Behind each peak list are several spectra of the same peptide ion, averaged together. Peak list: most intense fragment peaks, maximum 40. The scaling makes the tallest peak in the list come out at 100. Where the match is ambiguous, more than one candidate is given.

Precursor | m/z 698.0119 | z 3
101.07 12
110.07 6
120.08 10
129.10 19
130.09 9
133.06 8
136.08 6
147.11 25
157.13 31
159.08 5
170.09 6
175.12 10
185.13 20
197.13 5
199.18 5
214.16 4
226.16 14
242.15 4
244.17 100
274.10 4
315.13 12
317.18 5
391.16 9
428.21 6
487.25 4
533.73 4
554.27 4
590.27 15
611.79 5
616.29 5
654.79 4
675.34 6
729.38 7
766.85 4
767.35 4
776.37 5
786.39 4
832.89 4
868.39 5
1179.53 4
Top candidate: IADQISDAVLDAILEQDPK with a potassium ion in place of a proton (+37.956 Da); the site is not settled - secure
From protein: S-adenosylmethionine synthase (metK, P0A817)
Protein positions: 19-37
Peak identities: 147.11 [y1], 244.17 [y2], 487.25 [y4], 616.29 [y5], 729.38 [y6], 776.37 [y14(2+)], 185.13 [b2], 428.21 [b4], 1179.53 [b11], 129.10 [y1-H2O], 130.09 [y1-NH3], 226.16 [y2-H2O], 157.13 [a2], 214.16 [int. QI-CO], 242.15 [int. QI], 315.13 [int. ADQ], 101.07 [imm. Q]

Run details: Sample species: Escherichia coli. Fragmentation mode: HCD.